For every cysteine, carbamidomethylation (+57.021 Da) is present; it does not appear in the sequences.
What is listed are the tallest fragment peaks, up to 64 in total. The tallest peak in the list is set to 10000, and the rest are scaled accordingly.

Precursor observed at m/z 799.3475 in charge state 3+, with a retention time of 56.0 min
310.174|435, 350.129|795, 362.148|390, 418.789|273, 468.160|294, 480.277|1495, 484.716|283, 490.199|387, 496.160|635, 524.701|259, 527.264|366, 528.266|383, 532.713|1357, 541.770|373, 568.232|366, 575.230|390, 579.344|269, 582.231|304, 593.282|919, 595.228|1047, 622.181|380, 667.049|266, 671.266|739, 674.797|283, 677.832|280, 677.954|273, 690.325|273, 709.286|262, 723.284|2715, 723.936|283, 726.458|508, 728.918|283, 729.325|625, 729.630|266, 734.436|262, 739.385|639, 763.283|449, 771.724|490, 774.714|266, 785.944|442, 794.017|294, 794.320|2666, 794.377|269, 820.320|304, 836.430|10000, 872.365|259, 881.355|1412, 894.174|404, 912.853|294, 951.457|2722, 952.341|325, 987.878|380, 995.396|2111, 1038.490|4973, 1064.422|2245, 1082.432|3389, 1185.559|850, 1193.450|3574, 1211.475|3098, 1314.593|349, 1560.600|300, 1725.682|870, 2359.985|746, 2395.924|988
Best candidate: (pyro)-QSCHVQASNSEFSDPCVGIYK
Confidence in the match: 0.99
Theoretical neutral mass: 2395.0209 Da; Precursor mass error: -0.1 ppm; Backbone bonds with an ion: 15 of 20; Protein match: Rhamnose-binding lectin (LOC113040883, A0A6P6JAL9); Position in protein: 434-454; Measured neutral mass: 2395.021 Da
Marked peaks:
310.174	y2
362.148	b6²⁺
480.277	y4
496.160	b4
527.264	PCVGI internal
532.713	b10-H2O²⁺
579.344	y5
593.282	y10²⁺
595.228	b5
671.266	b12-NH3²⁺
690.325	PCVGIY internal
723.284	b6
739.385	y6
794.320	b7
820.320	b15-H2O²⁺
836.430	y7
881.355	b8
951.457	y8
995.396	b9
1038.490	y9
1064.422	b10-H2O
1082.432	b10
1185.559	y10
1193.450	b11-H2O
1211.475	b11
1314.593	y11
1560.600	b14

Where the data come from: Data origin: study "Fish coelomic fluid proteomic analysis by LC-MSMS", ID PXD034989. The peptides come from proteins digested with trypsin. Instrument of acquisition: timsTOF Pro.